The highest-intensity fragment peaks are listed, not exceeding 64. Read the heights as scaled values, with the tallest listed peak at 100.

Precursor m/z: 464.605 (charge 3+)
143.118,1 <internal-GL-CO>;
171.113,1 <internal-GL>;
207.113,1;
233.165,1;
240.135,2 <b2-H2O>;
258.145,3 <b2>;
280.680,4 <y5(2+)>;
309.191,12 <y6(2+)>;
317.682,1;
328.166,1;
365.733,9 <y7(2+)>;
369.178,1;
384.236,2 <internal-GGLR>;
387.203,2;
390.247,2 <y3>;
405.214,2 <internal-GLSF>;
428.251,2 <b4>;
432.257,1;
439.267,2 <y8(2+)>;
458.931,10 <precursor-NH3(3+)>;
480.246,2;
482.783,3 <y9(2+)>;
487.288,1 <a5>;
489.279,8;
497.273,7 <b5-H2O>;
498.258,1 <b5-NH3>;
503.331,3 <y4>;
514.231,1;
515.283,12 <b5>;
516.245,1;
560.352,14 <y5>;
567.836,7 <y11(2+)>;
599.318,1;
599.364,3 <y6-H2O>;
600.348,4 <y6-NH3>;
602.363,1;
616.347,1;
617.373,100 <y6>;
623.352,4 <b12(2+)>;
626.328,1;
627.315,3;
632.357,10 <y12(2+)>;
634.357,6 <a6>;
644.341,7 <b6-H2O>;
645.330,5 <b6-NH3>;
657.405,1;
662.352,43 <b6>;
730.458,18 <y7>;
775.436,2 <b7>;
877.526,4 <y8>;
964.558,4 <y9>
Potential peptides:
1. KEGLSFLGGLRSK 99%
Modifications: none | Chemical formula: C62H106N18O18 | Share of listed intensity explained: 91% | Order not shown by the fragments: G3-L4, R11-S12

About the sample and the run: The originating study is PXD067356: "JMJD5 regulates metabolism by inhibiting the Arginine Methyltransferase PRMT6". The study covers Homo sapiens and Mus musculus. Sample details: genotype: JMJD5 wild type. The enzyme used for digestion was trypsin. Acquisition: HCD on Orbitrap Fusion Lumos.